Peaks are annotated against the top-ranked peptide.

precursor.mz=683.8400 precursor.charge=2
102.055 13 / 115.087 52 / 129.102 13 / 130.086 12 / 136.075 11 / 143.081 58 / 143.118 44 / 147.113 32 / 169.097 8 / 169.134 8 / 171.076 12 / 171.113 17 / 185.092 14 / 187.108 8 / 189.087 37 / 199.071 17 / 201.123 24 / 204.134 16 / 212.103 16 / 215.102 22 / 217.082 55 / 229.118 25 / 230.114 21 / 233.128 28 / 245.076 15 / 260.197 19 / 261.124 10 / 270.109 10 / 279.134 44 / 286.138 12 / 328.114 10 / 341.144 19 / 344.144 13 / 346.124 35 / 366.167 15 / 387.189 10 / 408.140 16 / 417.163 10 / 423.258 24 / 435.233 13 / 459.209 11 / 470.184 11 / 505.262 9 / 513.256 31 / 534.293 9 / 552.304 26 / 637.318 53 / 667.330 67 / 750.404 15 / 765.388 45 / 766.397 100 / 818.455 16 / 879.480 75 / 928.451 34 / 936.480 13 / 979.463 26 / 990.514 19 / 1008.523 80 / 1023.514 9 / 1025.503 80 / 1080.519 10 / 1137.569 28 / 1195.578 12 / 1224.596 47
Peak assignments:
- y1, 147.113
- y2, 260.197
- y3, 423.258
- y4, 552.304
- y5, 667.330
- y6, 766.397
- y7, 879.480
- y8, 1008.523
- y9, 1137.569
- y10, 1224.596
- b2, 143.081
- b3, 230.114
- y1-H2O, 129.102
- y1-NH3, 130.086
- y4-H2O, 534.293
- y8-H2O, 990.514
- b3-H2O, 212.103
- b4-H2O, 341.144
- b5-H2O, 470.184
- a2, 115.087
- internal VD-CO, 187.108
- internal SE-CO, 189.087
- internal SE-H2O, 199.071
- internal VD, 215.102
- internal SE, 217.082
- internal DE, 245.076
- internal SEE-H2O, 328.114
- internal VDE, 344.144
- internal SEE, 346.124
- internal DEY, 408.140
- internal ASEE, 417.163
- internal SEEL, 459.209
- Imm-E, 102.055
- Imm-Y, 136.075
Candidate: AASEELVDEYLK 0.99
Calculated mass: 1365.6664 Da; Precursor error: -0.7 ppm; Cleavages seen: 10 of 11; Observed mass: 1365.665 Da; Specificity: one end was not made by the enzyme; Residues whose order the peaks leave open: none

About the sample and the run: Protease: trypsin. The experiment used HCD for fragmentation.